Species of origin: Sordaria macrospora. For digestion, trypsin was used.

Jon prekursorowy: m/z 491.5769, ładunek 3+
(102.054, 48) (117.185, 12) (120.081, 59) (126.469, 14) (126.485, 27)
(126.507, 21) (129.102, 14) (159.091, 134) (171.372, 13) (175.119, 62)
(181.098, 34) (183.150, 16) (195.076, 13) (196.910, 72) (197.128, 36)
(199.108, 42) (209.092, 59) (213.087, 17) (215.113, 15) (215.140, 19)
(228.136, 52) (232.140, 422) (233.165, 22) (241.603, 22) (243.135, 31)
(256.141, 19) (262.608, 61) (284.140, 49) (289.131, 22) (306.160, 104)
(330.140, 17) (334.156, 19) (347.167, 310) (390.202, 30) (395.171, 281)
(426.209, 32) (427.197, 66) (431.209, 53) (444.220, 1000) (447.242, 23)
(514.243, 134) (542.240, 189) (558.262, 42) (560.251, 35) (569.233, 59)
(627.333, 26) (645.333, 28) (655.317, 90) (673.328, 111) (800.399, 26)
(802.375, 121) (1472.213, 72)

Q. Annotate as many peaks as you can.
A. y1 +R 175.119, y2 +G 232.140, y3 +N(+0.98) 347.167, y4 +P 444.220, y5 +N 558.262, b4 560.251, b5 +L 673.328, b6 +E 802.375, y2-NH3 215.113, y3-NH3 330.140, y4-H2O 426.209, y4-NH3 427.197, b2-H2O 209.092, b3-H2O 395.171, b4-H2O 542.240, b5-H2O 655.317, a1 102.054, a2 199.108, int PN(+0.98) 213.087, int LE-CO 215.140, int IN 228.136, int LE 243.135, int PW 284.140, int WF-CO 306.160, int WF 334.156, int FLE 390.202, int PWF 431.209, int WFL 447.242, F immonium 120.081, W immonium 159.091

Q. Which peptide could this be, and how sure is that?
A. EPWFLEINPN(+0.98)GR [99%]

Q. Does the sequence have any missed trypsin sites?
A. No missed sites.